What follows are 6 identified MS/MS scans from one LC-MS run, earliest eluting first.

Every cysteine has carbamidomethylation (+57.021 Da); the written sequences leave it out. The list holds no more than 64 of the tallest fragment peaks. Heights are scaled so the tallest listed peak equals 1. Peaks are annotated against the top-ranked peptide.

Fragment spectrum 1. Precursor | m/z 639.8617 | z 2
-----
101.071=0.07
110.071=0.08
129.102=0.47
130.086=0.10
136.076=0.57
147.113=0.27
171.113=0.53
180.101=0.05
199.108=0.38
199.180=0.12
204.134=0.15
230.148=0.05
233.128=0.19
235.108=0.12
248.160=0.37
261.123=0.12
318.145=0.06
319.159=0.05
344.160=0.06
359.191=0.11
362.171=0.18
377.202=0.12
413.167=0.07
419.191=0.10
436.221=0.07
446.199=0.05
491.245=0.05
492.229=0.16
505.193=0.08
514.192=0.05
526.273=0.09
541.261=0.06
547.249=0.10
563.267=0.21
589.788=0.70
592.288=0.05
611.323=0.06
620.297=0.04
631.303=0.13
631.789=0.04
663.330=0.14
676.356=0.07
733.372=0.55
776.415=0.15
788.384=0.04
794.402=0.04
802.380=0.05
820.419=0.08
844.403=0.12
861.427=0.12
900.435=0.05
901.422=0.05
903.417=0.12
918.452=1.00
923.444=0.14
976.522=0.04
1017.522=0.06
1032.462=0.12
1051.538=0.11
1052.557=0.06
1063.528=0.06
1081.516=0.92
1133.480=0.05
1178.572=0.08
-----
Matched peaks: 147.113 y1, 204.134 y2, 319.159 y3, 794.402 y7, 923.444 y8, 1051.538 y9, 526.273 y9 2+, 129.102 y1-H2O, 130.086 y1-NH3, 199.180 a2, 101.071 Q immonium, 136.076 Y immonium
Ranking:
1) LLKEQYALDGK selected as M+1 (0.85)
Monoisotopic mass: 1276.7027 Da | Explained intensity: 21% | Cleavages seen: 6 of 10 | Order taken from the database: Q5-L8

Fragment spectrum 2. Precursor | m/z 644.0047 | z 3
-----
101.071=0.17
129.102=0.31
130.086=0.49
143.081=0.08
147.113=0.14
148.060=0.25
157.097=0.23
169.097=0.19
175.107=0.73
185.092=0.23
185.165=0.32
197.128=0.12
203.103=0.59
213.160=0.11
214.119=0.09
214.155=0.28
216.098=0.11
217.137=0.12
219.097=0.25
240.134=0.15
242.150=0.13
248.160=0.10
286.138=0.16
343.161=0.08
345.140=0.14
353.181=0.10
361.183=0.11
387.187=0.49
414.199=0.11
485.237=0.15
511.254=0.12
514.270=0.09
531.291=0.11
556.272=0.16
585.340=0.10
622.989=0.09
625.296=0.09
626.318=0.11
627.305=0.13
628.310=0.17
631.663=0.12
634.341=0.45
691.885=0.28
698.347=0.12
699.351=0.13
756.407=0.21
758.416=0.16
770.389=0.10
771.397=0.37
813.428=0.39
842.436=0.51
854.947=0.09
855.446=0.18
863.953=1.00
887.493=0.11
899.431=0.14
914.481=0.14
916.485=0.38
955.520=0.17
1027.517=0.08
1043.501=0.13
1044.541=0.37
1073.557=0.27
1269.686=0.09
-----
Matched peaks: 147.113 y1, 248.160 y2, 585.340 y5, 771.397 y7, 842.436 y8, 955.520 y9, 1269.686 y12, 691.885 y13 2+, 756.407 y14 2+, 813.428 y15 2+, 863.953 y16 2+, 914.481 y17 2+, 203.103 b2, 129.102 y1-H2O, 130.086 y1-NH3, 854.947 y16-H2O 2+, 855.446 y16-NH3 2+, 185.092 b2-H2O, 286.138 b3-H2O, 175.107 a2, 216.098 internal TN, 242.150 internal IAG, 345.140 internal TNE
Ranking:
1) TTTNEIADKIAGEHSLTK selected as M+1 (0.99)
Monoisotopic mass: 1927.9851 Da | Explained intensity: 49% | Cleavages seen: 12 of 17 | Order taken from the database: A7-K9, G12-E13, H14-L16

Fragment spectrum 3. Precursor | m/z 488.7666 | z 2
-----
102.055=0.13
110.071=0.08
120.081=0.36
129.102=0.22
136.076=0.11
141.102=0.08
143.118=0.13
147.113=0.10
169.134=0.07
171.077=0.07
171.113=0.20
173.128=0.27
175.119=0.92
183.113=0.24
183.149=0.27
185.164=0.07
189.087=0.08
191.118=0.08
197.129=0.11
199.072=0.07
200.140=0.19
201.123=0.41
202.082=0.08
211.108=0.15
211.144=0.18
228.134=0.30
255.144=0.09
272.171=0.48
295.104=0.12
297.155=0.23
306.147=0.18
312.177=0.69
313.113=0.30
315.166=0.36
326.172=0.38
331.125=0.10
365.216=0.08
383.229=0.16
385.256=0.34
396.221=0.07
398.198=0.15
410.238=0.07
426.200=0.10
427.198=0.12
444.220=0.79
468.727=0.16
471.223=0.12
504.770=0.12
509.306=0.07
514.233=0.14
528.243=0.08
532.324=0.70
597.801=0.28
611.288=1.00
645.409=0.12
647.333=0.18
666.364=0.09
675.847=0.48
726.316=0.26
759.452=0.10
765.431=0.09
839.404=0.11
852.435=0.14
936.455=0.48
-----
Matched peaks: 175.119 y1, 272.171 y2, 385.256 y3, 532.324 y4, 645.409 y5, 759.452 y6, 331.125 b3, 255.144 y2-NH3, 199.072 b2-H2O, 313.113 b3-H2O, 426.200 b4-H2O, 102.055 a1, 189.087 a2, 297.155 internal SNL-H2O, 315.166 internal SNL, 120.081 F immonium
Ranking:
1) ESNLFIPR selected as M+1 (0.99)
Monoisotopic mass: 974.5185 Da | Explained intensity: 31% | Cleavages seen: 6 of 7 | Order taken from the database: E1-S2

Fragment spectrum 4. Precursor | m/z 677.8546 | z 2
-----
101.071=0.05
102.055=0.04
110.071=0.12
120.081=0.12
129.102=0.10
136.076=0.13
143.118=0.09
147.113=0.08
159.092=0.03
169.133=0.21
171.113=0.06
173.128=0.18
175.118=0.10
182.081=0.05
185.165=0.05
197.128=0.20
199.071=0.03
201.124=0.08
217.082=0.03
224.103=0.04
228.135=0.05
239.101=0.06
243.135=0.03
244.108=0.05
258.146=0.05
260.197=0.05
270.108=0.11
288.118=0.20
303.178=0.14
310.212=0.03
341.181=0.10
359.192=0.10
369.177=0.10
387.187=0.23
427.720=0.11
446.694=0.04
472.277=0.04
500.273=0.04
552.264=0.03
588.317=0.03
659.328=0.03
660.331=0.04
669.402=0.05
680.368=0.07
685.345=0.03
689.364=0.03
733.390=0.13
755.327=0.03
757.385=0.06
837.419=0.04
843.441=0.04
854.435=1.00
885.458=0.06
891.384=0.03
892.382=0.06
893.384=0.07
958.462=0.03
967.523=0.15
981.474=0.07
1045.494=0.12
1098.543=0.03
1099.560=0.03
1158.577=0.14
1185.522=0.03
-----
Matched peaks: 175.118 y1, 303.178 y2, 660.331 y5, 757.385 y6, 854.435 y7, 427.720 y7 2+, 967.523 y8, 217.082 b2, 288.118 b3, 387.187 b4, 500.273 b5, 199.071 b2-H2O, 270.108 b3-H2O, 369.177 b4-H2O, 102.055 a1, 359.192 a4, 472.277 a5, 143.118 internal AV-CO, 171.113 internal AV, 243.135 internal EL, 258.146 internal SAV, 310.212 internal VIP, 552.264 internal PPELD, 101.071 Q immonium
Ranking:
1) ESAVIPPELDQR selected as M+1 (0.99)
Monoisotopic mass: 1352.6936 Da | Explained intensity: 50% | Cleavages seen: 8 of 11 | Order taken from the database: E1-S2, E8-D10

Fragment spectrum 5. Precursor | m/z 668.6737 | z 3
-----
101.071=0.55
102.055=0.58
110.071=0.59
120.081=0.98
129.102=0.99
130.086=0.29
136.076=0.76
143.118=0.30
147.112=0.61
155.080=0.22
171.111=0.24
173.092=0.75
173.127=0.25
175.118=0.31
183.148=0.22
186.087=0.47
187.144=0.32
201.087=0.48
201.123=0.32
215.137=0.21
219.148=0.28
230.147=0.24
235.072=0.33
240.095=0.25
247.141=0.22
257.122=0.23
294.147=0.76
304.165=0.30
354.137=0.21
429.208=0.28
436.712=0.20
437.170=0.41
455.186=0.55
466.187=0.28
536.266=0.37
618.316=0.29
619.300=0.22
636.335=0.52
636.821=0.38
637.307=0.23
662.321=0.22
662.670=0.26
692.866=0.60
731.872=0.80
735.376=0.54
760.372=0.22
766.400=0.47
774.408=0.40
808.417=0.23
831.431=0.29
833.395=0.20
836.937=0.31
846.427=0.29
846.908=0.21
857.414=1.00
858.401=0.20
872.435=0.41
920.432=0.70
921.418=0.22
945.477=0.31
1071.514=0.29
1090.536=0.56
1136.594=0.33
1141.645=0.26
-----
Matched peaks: 147.112 y1, 294.147 y2, 466.187 y4, 735.376 y7, 872.435 y8, 436.712 y8 2+, 1071.514 y10, 536.266 y10 2+, 636.335 y12 2+, 692.866 y13 2+, 766.400 y14 2+, 186.087 b2, 257.122 b3, 129.102 y1-H2O, 130.086 y1-NH3, 808.417 y15-NH3 2+, 240.095 b3-NH3, 354.137 b4-NH3, 455.186 b5-NH3, 846.427 b17-H2O 2+, 846.908 b17-NH3 2+, 920.432 b18-NH3 2+, 101.071 a1, 662.670 prec-NH3 3+, 143.118 internal VA-CO, 171.111 internal VA, 173.127 internal TV-CO, 201.123 internal TV, 110.071 H immonium, 120.081 F immonium
Ranking:
1) QGANTFLTVAQHGLVGDM(ox)K selected as M+1 (0.99)
Monoisotopic mass: 2001.9942 Da | Explained intensity: 51% | Cleavages seen: 11 of 18 | Order taken from the database: Q1-G2, N4-T5, T8-V9, A10-Q11, G13-V15, G16-D17

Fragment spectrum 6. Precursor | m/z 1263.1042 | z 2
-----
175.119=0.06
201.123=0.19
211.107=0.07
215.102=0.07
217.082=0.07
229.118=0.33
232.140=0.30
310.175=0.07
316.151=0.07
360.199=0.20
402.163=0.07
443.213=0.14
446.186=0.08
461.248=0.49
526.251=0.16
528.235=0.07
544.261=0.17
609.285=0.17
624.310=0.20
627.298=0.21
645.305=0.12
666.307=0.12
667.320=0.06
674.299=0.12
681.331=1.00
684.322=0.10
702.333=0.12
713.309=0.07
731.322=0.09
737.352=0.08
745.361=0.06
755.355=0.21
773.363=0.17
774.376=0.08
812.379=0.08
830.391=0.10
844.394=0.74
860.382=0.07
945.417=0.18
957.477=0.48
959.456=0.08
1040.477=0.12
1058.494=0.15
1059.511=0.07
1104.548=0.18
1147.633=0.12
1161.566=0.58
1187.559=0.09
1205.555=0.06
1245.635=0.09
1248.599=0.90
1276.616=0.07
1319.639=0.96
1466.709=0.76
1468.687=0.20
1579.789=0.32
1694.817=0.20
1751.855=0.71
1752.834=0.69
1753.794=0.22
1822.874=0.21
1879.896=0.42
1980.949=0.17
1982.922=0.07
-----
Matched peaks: 175.119 y1, 232.140 y2, 360.199 y3, 461.248 y4, 624.310 y5, 681.331 y6, 844.394 y7, 957.477 y8, 1104.548 y9, 1161.566 y10, 1248.599 y11, 1319.639 y12, 1466.709 y13, 1579.789 y14, 1694.817 y15, 1822.874 y17, 1879.896 y18, 1980.949 y19, 229.118 b2, 443.213 b4, 544.261 b5, 645.305 b6, 702.333 b7, 773.363 b8, 830.391 b9, 945.417 b10, 1058.494 b11, 1276.616 b13, 211.107 b2-H2O, 310.175 b3-H2O, 526.251 b5-H2O, 627.298 b6-H2O, 684.322 b7-H2O, 755.355 b8-H2O, 812.379 b9-H2O, 1187.559 b12-H2O, 201.123 a2, 215.102 internal VD, 217.082 internal DT, 316.151 internal VDT
Ranking:
1) EVVDTTGAGDLFASGFLYGYTQGR selected as M+1 (0.99)
Monoisotopic mass: 2523.1918 Da | Explained intensity: 76% | Cleavages seen: 21 of 23 | Order taken from the database: E1-V2, V3-D4

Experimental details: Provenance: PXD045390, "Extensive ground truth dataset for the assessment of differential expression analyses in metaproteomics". enzyme=trypsin. How were the spectra acquired? On Orbitrap Exploris 480, using HCD.